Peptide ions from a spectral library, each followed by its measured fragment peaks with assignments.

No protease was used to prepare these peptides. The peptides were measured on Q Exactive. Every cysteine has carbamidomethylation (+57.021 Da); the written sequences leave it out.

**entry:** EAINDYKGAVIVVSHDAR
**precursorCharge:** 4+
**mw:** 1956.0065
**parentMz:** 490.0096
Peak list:
    (1123.624,8) <y11>
    (1016.435,6)
    (997.506,8)
    (960.515,8)
    (959.414,7)
    (914.511,6)
    (896.495,17) <y8>
    (873.411,7) <b8-H2O>
    (861.448,26)
    (843.436,11)
    (783.412,65) <y7>
    (748.361,23)
    (747.405,6)
    (728.887,6)
    (714.390,22)
    (684.343,100) <y6>
    (667.311,12) <y6-NH3>
    (649.295,10)
    (648.355,9)
    (634.320,6)
    (629.837,6)
    (626.363,13) <y12²⁺>
    (621.771,9)
    (619.621,9)
    (617.298,6)
    (614.330,64)
    (613.996,23)
    (613.947,6)
    (613.344,22)
    (608.659,11)
    (608.277,10)
    (595.332,7)
    (585.275,94) <y5>
    (580.974,9)
    (576.636,35)
    (576.303,14)
    (571.356,11)
    (568.245,8) <y5-NH3>
    (562.315,12) <y11²⁺>
    (554.775,8)
    (553.268,18)
    (548.282,7)
    (545.769,6)
    (543.279,9)
    (538.297,13)
    (525.232,10) <b5-H2O>
    (514.797,22)
    (508.722,17)
    (498.243,22) <y4>
    (485.481,13)
    (480.978,8)
    (480.212,14)
    (476.284,65)
    (470.748,10)
    (468.293,6)
    (461.741,6)
    (448.752,13) <y8²⁺>
    (434.244,6)
    (434.215,10)
    (426.203,8)
    (415.690,10)
    (401.694,13)
    (393.140,7) <internal-NDY>
    (392.210,14) <y7²⁺>
    (375.235,19)
    (361.183,16) <y3>
    (357.698,9)
    (356.230,6) <internal-KGAV>
    (348.693,8)
    (342.675,22) <y6²⁺>
    (341.218,7) <internal-GAVI>
    (340.125,7) <internal-SHD>
    (334.158,19) <y6-NH3²⁺>
    (311.648,10)
    (307.174,10)
    (298.169,7)
    (293.141,26) <y5²⁺>
    (268.165,13)
    (263.140,14)
    (249.625,15) <y4²⁺>
    (246.156,69) <y2>
    (239.114,9)
    (237.123,9)
    (230.077,8)
    (228.135,19) <internal-GAV>
    (227.103,11)
    (213.160,10)
    (199.180,11)
    (199.108,10)
    (192.102,8)
    (185.165,16)
    (183.150,6)
    (183.113,9)
    (183.077,12) <b2-H2O>
    (175.119,25) <y1>
    (173.093,11) <a2>
    (171.149,8)
    (169.134,6)
    (157.134,6)
    (155.082,27)
Reliability: 0.99

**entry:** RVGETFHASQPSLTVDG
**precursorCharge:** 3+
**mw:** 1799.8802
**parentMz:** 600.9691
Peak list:
    (1113.543,37) <b10>
    (1085.549,16) <a10>
    (1062.497,8)
    (1010.564,8)
    (985.487,12) <b9>
    (898.454,8) <b8>
    (857.450,6)
    (827.417,15) <b7>
    (747.380,43) <b14-H2O²⁺>
    (741.363,7)
    (727.378,9)
    (720.314,5)
    (713.357,27)
    (696.857,21) <b13-H2O²⁺>
    (690.358,9) <b6>
    (682.860,6)
    (664.290,5)
    (662.366,6) <a6>
    (652.270,5)
    (649.319,23) <b12²⁺>
    (640.414,18)
    (640.314,54) <b12-H2O²⁺>
    (628.332,17)
    (627.323,7)
    (622.328,5)
    (622.272,16)
    (605.806,6) <b11²⁺>
    (594.954,5)
    (571.793,14)
    (571.296,5)
    (569.377,5)
    (557.320,6)
    (557.276,100) <b10²⁺>
    (548.272,49) <b10-H2O²⁺>
    (543.279,25)
    (534.273,15)
    (526.605,6)
    (522.280,6)
    (520.268,8)
    (508.218,5)
    (501.760,17)
    (496.227,5)
    (493.247,20) <b9²⁺>
    (492.753,6)
    (484.241,5) <b9-H2O²⁺>
    (457.194,7)
    (449.731,26) <b8²⁺>
    (442.194,5)
    (433.549,5)
    (414.212,18) <b7²⁺>
    (401.693,16)
    (381.214,29)
    (371.157,9)
    (357.182,4)
    (355.209,14)
    (334.158,14)
    (311.172,5)
    (295.141,5)
    (277.085,8)
    (272.172,5)
    (270.109,4)
    (266.162,7)
    (253.093,4)
    (250.119,4)
    (244.129,4)
    (239.114,3)
    (226.155,4)
    (226.119,4) <internal-QP>
    (218.150,5)
    (215.139,4) <internal-LT>
    (215.102,14) <internal-VD>
    (213.160,24)
    (212.103,9)
    (211.145,6)
    (209.103,3) <internal-HA>
    (209.093,3)
    (207.113,4)
    (201.123,16) <internal-SL>
    (199.108,6)
    (197.129,8) <internal-LT-H2O>
    (191.066,30) <y2>
    (186.124,8)
    (185.165,62)
    (185.092,16) <internal-PS>
    (184.108,6)
    (183.150,15)
    (181.097,7)
    (173.129,24) <internal-SL-CO>
    (173.092,3)
    (173.056,7) <y2-H2O>
    (171.113,5)
    (169.134,6)
    (169.097,8)
    (167.082,7) <internal-PS-H2O>
    (159.092,4)
    (157.097,3) <internal-VG>
    (156.029,5)
    (155.082,5)
    (147.077,7)
Reliability: 0.99

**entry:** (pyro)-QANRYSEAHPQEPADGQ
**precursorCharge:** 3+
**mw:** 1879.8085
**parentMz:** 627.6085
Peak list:
    (1090.542,3)
    (1040.456,100) <b9>
    (1012.457,24) <a9>
    (997.504,9)
    (996.466,4)
    (940.487,3)
    (903.398,23) <b8>
    (867.880,9) <b16²⁺>
    (839.368,13) <b15²⁺>
    (832.359,18) <b7>
    (781.854,17) <b14²⁺>
    (775.931,4)
    (746.333,9) <b13²⁺>
    (697.808,80) <b12²⁺>
    (695.297,4)
    (683.811,24)
    (638.279,12) <internal-PQEPAD>
    (633.287,25) <b11²⁺>
    (619.290,9)
    (613.341,3)
    (577.767,6)
    (526.270,4)
    (523.252,3) <internal-PQEPA>
    (520.731,17) <b9²⁺>
    (514.232,3)
    (506.734,8)
    (499.257,3)
    (476.284,5)
    (470.744,4)
    (453.218,4) <b4>
    (442.178,3)
    (378.709,3)
    (355.162,43) <internal-PQE>
    (327.167,3)
    (319.126,2) <y3>
    (307.677,3)
    (301.114,3) <y3-H2O>
    (296.126,9)
    (284.124,10) <internal-PAD>
    (284.087,3)
    (256.093,3)
    (238.082,3)
    (226.119,24) <internal-PQ>
    (204.098,11) <y2>
    (204.087,8)
    (187.072,24) <y2-NH3>
    (186.087,3) <y2-H2O>
    (170.045,17)
    (169.134,2)
    (169.098,2) <internal-PA>
    (147.077,25) <y1>
    (141.102,2) <internal-PA-CO>
Reliability: 0.99

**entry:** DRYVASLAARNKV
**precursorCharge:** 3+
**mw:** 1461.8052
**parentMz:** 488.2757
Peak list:
    (929.554,6) <y9>
    (909.440,4)
    (876.458,4) <b8>
    (858.516,16) <y8>
    (848.462,2) <a8>
    (841.493,2) <y8-NH3>
    (812.475,2)
    (805.421,20) <b7>
    (796.359,5)
    (787.411,2) <b7-H2O>
    (777.426,14) <a7>
    (771.485,18) <y7>
    (759.446,2)
    (754.458,4) <y7-NH3>
    (741.438,6)
    (692.337,81) <b6>
    (682.376,33)
    (682.318,3)
    (678.431,8)
    (674.326,39) <b6-H2O>
    (673.371,28) <b12²⁺>
    (672.418,3)
    (664.342,17) <a6>
    (662.327,4)
    (658.400,100) <y6>
    (654.405,6)
    (645.376,2)
    (641.374,14) <y6-NH3>
    (624.863,6)
    (623.364,2)
    (617.837,9)
    (615.857,7)
    (613.342,2)
    (609.324,6) <b11²⁺>
    (605.305,42) <b5>
    (588.280,2) <b5-NH3>
    (587.363,46) <y5>
    (581.379,3)
    (577.310,17) <a5>
    (571.293,2)
    (570.336,7) <y5-NH3>
    (559.333,9)
    (552.301,4) <b10²⁺>
    (541.321,30)
    (534.267,32) <b4>
    (533.215,4)
    (532.292,8)
    (524.295,3)
    (519.251,3)
    (517.242,3) <b4-NH3>
    (516.326,7) <y4>
    (506.272,11) <a4>
    (499.299,4) <y4-NH3>
    (482.272,6) <precursor-H2O³⁺>
    (472.941,3)
    (470.284,14) <internal-ARNK>
    (468.294,11)
    (455.254,6)
    (453.257,3)
    (441.220,3)
    (435.199,21) <b3>
    (431.235,3)
    (429.761,2) <y8²⁺>
    (419.207,5)
    (418.172,6) <b3-NH3>
    (413.227,3) <internal-AARN>
    (407.204,2) <a3>
    (399.246,2) <internal-RNK>
    (386.245,5) <y7²⁺>
    (386.179,9)
    (382.220,3)
    (380.211,3)
    (365.193,2)
    (355.209,4)
    (346.671,4) <b6²⁺>
    (337.666,3) <b6-H2O²⁺>
    (332.674,3)
    (329.704,7) <y6²⁺>
    (321.190,2) <y6-NH3²⁺>
    (303.157,3) <b5²⁺>
    (299.183,5) <internal-AAR>
    (289.160,6)
    (286.134,2)
    (282.156,2)
    (280.168,3)
    (272.135,14) <b2>
    (255.109,15) <b2-NH3>
    (253.640,8)
    (246.181,2) <y2>
    (243.145,4) <internal-NK>
    (235.144,2)
    (226.154,2)
    (226.118,3)
    (211.119,3)
    (201.123,3) <internal-SL>
    (183.150,3)
    (175.119,3)
    (173.129,10) <internal-SL-CO>
    (169.134,3)
    (157.133,2)
Reliability: 0.99